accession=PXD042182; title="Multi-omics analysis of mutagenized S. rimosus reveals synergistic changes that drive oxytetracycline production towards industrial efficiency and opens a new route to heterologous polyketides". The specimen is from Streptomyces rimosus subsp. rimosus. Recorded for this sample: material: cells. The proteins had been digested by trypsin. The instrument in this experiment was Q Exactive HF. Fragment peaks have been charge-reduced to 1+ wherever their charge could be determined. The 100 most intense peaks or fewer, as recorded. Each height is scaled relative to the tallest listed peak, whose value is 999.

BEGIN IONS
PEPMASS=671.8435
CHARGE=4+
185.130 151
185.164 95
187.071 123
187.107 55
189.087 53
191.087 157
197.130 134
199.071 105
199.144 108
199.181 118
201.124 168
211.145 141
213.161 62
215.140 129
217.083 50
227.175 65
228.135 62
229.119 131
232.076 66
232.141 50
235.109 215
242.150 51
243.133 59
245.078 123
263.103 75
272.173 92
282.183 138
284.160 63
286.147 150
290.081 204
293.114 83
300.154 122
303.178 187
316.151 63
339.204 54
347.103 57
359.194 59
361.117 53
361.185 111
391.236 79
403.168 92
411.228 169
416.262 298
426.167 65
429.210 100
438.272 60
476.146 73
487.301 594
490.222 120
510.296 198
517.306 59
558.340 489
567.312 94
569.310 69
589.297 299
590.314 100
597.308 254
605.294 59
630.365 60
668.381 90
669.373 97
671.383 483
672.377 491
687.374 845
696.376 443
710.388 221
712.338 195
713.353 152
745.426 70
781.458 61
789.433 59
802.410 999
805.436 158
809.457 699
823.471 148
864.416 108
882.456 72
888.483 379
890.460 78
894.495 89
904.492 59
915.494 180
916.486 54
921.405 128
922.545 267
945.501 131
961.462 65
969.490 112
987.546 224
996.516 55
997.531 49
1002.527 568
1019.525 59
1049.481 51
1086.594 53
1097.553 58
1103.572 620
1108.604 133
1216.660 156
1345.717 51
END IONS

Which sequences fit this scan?
VPLAEWLLADAC[+57.0215]EITSLDEAALQR
Assignment confidence: confident

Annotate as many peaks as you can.
303.178 y2 +QR, 416.262 y3 +L, 487.301 y4 +A, 558.340 y5 +A, 802.410 y7 +DE, 915.494 y8 +L, 1002.527 y9 +S, 1103.572 y10 +T, 1216.660 y11 +I, 197.130 b2 +VP, 510.296 b5 +LAE, 696.376 b6 +W, 809.457 b7 +L, 922.545 b8 +L, 1108.604 b10 +AD, 669.373 y6-H2O, 668.381 a6, 185.130 int LA, 187.071 int AD, 189.087 int TS, 199.181 int LL-CO, 201.124 int SL, 211.145 int PL, 215.140 int IT, 217.083 int DE-CO, 227.175 int LL, 229.119 int LD, 232.076 int AC[+57.0215], 242.150 int LQ, 243.133 int EI, 245.078 int DE, 282.183 int PLA, 290.081 int C[+57.0215]E, 316.151 int SLD, 347.103 int DAC[+57.0215], 361.117 int AC[+57.0215]E, 403.168 int C[+57.0215]EI, 411.228 int PLAE, 476.146 int DAC[+57.0215]E, 597.308 int PLAEW, 710.388 int PLAEWL